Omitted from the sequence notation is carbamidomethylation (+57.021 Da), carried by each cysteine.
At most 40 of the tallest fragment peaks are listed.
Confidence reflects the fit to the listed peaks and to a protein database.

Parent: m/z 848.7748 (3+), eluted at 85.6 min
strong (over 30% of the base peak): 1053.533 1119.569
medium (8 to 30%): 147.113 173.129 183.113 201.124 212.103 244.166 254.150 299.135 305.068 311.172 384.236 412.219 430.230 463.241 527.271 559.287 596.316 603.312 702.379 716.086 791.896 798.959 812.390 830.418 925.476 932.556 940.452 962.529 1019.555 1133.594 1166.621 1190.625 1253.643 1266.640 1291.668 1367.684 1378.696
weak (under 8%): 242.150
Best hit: LNRPDSELQLSTGNGLFVNNDLK
Confidence in the match: secure
Mods: none | Calculated monoisotopic mass: 2543.2980 Da | Explained intensity: 57% | Cleavages seen: 14 of 22 | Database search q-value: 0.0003 | Neutral mass: 2543.303 Da | Residues whose order the peaks leave open: L1-R3, P4-D5, S6-E7, L16-F17, N19-L22
Explained peaks: {"147.113": "y1", "173.129": "int(LS-CO)", "183.113": "int(LS-H2O)", "201.124": "int(LS)", "242.150": "int(LQ)", "384.236": "b3", "430.230": "int(QLST)", "463.241": "b8²⁺", "527.271": "b9²⁺", "596.316": "b5", "603.312": "y5", "702.379": "y6", "791.896": "b15²⁺", "812.390": "b7", "925.476": "b8", "962.529": "y8", "1019.555": "y9", "1053.533": "b9", "1133.594": "y10", "1166.621": "b10", "1190.625": "y11", "1253.643": "b11", "1291.668": "y12", "1378.696": "y13"}

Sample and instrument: Sampled organism(s): Mus musculus. The sample: material: cerebrospinal fluid. The digestion used trypsin. Fragmentation was carried out by HCD, with Q Exactive HF as the instrument.